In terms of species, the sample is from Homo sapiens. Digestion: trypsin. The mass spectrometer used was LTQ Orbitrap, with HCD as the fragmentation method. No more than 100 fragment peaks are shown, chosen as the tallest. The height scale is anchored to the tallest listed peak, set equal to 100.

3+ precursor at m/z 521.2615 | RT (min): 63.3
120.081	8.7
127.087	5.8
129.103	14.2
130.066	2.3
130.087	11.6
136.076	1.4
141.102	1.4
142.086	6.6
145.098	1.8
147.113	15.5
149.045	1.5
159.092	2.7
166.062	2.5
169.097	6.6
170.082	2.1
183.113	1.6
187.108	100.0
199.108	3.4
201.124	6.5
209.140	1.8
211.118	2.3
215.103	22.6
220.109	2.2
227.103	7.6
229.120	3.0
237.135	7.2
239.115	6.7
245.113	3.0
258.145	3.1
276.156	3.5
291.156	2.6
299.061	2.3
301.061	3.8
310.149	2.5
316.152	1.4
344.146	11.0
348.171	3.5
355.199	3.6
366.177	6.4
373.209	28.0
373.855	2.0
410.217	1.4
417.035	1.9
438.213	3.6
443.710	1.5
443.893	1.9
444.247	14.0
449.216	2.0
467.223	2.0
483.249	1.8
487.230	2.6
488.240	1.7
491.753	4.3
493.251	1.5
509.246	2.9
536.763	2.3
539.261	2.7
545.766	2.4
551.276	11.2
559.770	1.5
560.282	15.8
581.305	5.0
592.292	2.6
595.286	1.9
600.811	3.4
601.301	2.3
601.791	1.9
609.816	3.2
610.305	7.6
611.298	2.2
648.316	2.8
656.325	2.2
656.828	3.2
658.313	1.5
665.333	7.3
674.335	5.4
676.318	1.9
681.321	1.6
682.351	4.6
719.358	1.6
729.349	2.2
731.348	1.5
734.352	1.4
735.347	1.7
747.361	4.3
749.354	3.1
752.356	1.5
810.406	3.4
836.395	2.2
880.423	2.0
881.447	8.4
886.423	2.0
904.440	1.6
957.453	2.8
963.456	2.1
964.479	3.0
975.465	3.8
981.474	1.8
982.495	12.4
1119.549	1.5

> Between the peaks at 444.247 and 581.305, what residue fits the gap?
The spacing of 137.058 matches histidine (H), whose residue mass is 137.059.

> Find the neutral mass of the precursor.
(m/z − 1.00728) × 3 = 1560.763 Da.

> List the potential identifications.
1. DVEVHTAQTHAPEK (near certain)

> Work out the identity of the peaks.
y1-H2O 129.103, y1-NH3 130.087, int AP-CO 141.102, y1 147.113, int AP 169.097, y3++ 187.108, int PE-CO 199.108, int VE-CO 201.124, int VH-CO 209.140, int HT-CO 211.118, b2 215.103, int PE 227.103, int VE 229.120, int VH 237.135, int HT 239.115, y2-H2O 258.145, y2 276.156, y5++ 291.156, int HTA 310.149, a3 316.152, b3 344.146, y3-H2O 355.199, int EVH 366.177, y3 373.209, int HTAQ 438.213, y4 444.247, int EVHT 467.223, y9++ 491.753, y10-H2O++ 551.276, b10++ 559.770, y10++ 560.282, y5 581.305, b11++ 595.286, y11-H2O++ 600.811, y11-NH3++ 601.301, y11++ 609.816, y6-NH3 665.333, y12++ 674.335, b6 681.321, y6 682.351, b7-H2O 734.352, b7 752.356, y7 810.406, b8 880.423, y8 881.447, b9-H2O 963.456, y9-H2O 964.479, b9 981.474, y9 982.495, y10 1119.549

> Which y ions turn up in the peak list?
y1, y2, y3, y4, y5, y6, y7, y8, y9, y10, y11 and y12.